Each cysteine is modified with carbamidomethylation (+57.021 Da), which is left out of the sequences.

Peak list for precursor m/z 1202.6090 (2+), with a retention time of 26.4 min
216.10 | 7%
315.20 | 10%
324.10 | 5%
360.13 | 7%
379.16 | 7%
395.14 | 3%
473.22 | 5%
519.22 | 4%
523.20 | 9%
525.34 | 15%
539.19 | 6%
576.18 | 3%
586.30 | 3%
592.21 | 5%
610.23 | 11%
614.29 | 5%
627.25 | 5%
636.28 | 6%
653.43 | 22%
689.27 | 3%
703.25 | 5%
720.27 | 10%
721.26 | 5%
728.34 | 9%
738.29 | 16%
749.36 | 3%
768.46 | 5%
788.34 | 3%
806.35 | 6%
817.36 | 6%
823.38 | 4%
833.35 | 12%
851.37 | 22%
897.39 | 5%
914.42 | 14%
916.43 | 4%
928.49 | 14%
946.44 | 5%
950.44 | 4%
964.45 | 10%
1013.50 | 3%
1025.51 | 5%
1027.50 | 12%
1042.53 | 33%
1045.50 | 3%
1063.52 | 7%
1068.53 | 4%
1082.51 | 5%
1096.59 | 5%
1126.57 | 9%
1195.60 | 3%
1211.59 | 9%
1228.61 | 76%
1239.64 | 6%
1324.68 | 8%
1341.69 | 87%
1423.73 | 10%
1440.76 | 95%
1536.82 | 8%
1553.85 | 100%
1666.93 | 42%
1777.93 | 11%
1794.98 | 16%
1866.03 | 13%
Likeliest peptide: SQYCAQIIVLWNCDKPLPAK, probability 99%
Chemical formula: C108H170N28O30S2 | Precursor error: -1.9 ppm | Bonds covered: 15 of 19 | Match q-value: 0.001 | Protein: Exostosin-1 (EXT1, Q16394) | Position in protein: 507-526 | Organism: Homo sapiens | Observed mass: 2403.203 Da
Ion assignments:
- b2, 216.10
- y3, 315.20
- int(YC), 324.10
- int(CAQ), 360.13
- b3, 379.16
- int(YCA), 395.14
- int(CAQI), 473.22
- int(QYCA), 523.20
- y5, 525.34
- b4, 539.19
- int(WNCD), 576.18
- b5-H2O, 592.21
- b5, 610.23
- y6, 653.43
- b6-H2O, 720.27
- b6-NH3, 721.26
- b6, 738.29
- y7, 768.46
- a7, 823.38
- b7-H2O, 833.35
- b7, 851.37
- y8, 928.49
- b8-H2O, 946.44
- b8, 964.45
- y9-NH3, 1025.51
- y9, 1042.53
- b9, 1063.52
- y10-NH3, 1211.59
- y10, 1228.61
- y11-NH3, 1324.68
- y11, 1341.69
- y12-NH3, 1423.73
- y12, 1440.76
- y13-NH3, 1536.82
- y13, 1553.85
- y14, 1666.93
- y15, 1794.98
- y16, 1866.03

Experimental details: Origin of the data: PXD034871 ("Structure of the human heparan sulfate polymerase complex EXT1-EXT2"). Biological source: Homo sapiens. Experimental condition: strain: FreeStyle 293-F; material: purified recombinant protein complex (EXT1-EXT2); genotype: co-expression of N-terminally truncated EXT1 and EXT2 (His-tagged, secreted); extract: in-gel trypsin digest. Enzyme used for proteolysis: trypsin. Instrument for these spectra: Q Exactive.